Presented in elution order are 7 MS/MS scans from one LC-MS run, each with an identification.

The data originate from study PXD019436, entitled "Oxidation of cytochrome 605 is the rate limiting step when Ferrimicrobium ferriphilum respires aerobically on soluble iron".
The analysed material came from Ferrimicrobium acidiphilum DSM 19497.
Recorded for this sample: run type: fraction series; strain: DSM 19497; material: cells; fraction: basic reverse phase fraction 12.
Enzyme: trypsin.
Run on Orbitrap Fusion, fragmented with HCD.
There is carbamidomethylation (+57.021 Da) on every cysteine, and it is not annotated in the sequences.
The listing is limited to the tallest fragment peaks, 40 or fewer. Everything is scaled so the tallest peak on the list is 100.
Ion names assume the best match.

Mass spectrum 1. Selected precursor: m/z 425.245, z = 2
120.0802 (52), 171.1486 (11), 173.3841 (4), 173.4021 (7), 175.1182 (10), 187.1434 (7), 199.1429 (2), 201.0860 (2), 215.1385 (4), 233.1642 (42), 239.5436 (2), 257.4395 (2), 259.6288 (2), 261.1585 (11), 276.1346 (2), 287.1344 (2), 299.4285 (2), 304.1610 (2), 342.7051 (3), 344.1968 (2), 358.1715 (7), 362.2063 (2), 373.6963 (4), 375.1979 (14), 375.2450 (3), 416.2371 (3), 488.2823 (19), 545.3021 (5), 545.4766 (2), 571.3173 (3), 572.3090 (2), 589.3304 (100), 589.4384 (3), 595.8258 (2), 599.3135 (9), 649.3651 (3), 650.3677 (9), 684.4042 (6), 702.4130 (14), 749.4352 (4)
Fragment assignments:
175.1182 → y1 +R
304.1610 → y2 +E
375.1979 → y3 +A
488.2823 → y4 +L
589.3304 → y5 +T
702.4130 → y6 +L
261.1585 → b2 +FL
362.2063 → b3 +T
287.1344 → y2-17
358.1715 → y3-17
571.3173 → y5-18
684.4042 → y6-18
342.7051 → y6-18^2
344.1968 → b3-18
233.1642 → a2
416.2371 → prec-18^2
187.1434 → int LT-28
201.0860 → int AE
215.1385 → int LT
120.0802 → imm(F)
Candidate: FLTLAER
Posterior probability: 0.99
Intensity explained: 80%
Residues whose order the peaks leave open: none

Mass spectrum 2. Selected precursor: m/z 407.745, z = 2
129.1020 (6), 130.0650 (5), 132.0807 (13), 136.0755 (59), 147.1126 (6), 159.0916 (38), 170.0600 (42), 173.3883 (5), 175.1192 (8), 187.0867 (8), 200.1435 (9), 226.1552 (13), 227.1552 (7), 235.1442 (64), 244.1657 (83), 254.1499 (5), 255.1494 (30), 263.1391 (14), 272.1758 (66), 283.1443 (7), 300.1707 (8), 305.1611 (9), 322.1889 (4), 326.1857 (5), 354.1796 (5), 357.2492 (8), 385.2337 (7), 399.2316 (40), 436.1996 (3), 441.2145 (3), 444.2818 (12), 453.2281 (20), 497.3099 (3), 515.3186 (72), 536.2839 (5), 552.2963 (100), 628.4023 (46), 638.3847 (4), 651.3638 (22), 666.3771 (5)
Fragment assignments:
147.1126 → y1 +K
244.1657 → y2 +P
357.2492 → y3 +L
444.2818 → y4 +S
515.3186 → y5 +A
628.4023 → y6 +I
300.1707 → b2 +WI
129.1020 → y1-18
226.1552 → y2-18
497.3099 → y5-18
272.1758 → a2
399.2316 → prec-17^2
159.0916 → imm(W)
Candidate: WIASLPK
Posterior probability: 0.99
Intensity explained: 46%
Residues whose order the peaks leave open: none

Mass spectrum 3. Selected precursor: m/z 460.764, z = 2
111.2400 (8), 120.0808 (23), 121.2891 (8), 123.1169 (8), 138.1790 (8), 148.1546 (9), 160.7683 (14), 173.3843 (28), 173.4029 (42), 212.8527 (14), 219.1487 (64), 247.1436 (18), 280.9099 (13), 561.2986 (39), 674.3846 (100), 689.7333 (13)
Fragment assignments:
561.2986 → y5
674.3846 → y6 +L
247.1436 → b2 +FV
219.1487 → a2
120.0808 → imm(F)
Candidate: FVLGTLDR
Posterior probability: 0.90
Intensity explained: 60%
Residues whose order the peaks leave open: F1-V2, G4-R8

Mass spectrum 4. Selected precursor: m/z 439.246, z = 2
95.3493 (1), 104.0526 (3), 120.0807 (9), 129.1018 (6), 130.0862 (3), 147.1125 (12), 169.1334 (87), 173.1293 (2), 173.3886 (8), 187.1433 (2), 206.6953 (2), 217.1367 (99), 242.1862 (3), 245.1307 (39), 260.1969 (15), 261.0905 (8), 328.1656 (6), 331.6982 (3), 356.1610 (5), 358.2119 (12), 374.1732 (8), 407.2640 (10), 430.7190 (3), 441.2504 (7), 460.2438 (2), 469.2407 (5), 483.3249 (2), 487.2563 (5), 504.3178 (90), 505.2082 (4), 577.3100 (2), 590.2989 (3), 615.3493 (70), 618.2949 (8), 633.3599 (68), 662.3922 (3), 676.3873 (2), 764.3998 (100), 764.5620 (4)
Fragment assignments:
147.1125 → y1 +K
260.1969 → y2 +L
407.2640 → y3 +F
504.3178 → y4 +P
633.3599 → y5 +E
764.3998 → y6 +M
245.1307 → b2 +LM
374.1732 → b3 +E
618.2949 → b5 +PF
129.1018 → y1-18
130.0862 → y1-17
242.1862 → y2-18
615.3493 → y5-18
356.1610 → b3-18
217.1367 → a2
590.2989 → a5
261.0905 → int ME
358.2119 → int PFL
487.2563 → int EPFL
505.2082 → int MEPF
104.0526 → imm(M)
120.0807 → imm(F)
Candidate: LMEPFLK
Posterior probability: 0.99
Intensity explained: 80%
Residues whose order the peaks leave open: none

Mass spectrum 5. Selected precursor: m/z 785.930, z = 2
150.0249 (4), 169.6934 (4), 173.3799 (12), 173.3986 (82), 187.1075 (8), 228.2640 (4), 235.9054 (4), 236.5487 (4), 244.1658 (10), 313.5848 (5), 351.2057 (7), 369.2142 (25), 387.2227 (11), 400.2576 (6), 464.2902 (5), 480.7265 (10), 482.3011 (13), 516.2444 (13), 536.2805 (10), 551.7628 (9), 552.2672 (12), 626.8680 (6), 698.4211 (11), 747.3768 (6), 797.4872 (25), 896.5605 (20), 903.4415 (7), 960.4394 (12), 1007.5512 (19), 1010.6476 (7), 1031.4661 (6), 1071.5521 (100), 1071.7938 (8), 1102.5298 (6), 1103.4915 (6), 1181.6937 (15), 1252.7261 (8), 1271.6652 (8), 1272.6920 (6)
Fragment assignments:
400.2576 → y4
747.3768 → y7 +AEM[Oxidation]
1071.5521 → y11
536.2805 → y11^2
1271.6652 → y13 +SL
187.1075 → b2 +SV
387.2227 → b4 +IS
1007.5512 → y11-64
369.2142 → b4-18
482.3011 → b5-18
Candidate: SVISLPAGVAEM[Oxidation]PVGK
Posterior probability: 0.90
Intensity explained: 38%
Residues whose order the peaks leave open: S1-V2, P6-V9, A10-M12, P13-K16

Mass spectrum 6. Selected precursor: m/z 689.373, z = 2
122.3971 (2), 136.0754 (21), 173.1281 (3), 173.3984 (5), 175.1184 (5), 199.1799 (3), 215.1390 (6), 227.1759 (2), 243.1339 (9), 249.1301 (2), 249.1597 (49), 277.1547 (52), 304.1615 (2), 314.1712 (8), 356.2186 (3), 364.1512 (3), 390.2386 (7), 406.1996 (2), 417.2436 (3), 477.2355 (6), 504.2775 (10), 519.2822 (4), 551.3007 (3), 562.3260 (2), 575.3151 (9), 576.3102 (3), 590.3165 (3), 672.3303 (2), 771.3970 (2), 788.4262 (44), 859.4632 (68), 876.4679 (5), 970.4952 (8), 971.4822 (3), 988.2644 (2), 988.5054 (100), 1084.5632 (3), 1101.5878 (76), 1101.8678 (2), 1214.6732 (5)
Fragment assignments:
175.1184 → y1 +R
304.1615 → y2 +E
417.2436 → y3 +L
504.2775 → y4 +S
575.3151 → y5 +A
788.4262 → y7 +VN
859.4632 → y8 +A
988.5054 → y9 +E
1101.5878 → y10 +I
551.3007 → y10^2
1214.6732 → y11 +L
277.1547 → b2 +YL
390.2386 → b3 +I
519.2822 → b4 +E
590.3165 → b5 +A
672.3303 → y6-17
771.3970 → y7-17
970.4952 → y9-18
971.4822 → y9-17
1084.5632 → y10-17
249.1597 → a2
562.3260 → a5
199.1799 → int LI-28
215.1390 → int IE-28
227.1759 → int LI
243.1339 → int IE
314.1712 → int IEA
356.2186 → int LIE
136.0754 → imm(Y)
Candidate: YLIEAVNASLER
Posterior probability: 0.99
Intensity explained: 94%
Residues whose order the peaks leave open: V6-N7

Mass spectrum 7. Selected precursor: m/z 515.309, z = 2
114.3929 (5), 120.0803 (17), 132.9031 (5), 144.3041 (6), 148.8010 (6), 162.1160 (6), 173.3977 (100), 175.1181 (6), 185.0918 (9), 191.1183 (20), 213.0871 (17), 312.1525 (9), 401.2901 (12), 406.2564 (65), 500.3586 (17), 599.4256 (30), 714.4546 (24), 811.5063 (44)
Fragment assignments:
175.1181 → y1 +R
401.2901 → y3 +LL
500.3586 → y4 +V
599.4256 → y5 +V
714.4546 → y6 +D
811.5063 → y7 +P
406.2564 → y7^2
191.1183 → a2
185.0918 → int PD-28
213.0871 → int PD
120.0803 → imm(F)
Candidate: FAPDVVLLR
Posterior probability: 0.99
Intensity explained: 66%
Residues whose order the peaks leave open: F1-A2